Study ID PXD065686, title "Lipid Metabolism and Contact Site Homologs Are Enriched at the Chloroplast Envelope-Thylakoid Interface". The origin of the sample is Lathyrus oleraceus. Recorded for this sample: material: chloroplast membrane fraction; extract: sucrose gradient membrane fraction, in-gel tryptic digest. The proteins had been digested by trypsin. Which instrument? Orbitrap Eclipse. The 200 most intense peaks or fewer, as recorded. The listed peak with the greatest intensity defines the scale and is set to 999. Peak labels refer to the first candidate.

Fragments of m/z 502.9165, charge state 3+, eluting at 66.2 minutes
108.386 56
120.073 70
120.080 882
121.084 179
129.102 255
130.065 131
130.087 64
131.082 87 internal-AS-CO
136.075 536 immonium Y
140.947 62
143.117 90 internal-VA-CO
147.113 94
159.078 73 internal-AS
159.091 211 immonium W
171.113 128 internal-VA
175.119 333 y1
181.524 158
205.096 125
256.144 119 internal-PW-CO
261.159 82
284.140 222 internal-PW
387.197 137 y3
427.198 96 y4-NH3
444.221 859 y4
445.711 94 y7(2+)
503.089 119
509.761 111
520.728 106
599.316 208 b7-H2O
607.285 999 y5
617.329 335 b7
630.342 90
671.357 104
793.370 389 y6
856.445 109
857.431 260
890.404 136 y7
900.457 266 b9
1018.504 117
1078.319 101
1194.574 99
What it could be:
1) KVASSGSPWYGPDR: good, 90%
Formula: C67H99N19O21
Precursor mass error: +0.9 ppm
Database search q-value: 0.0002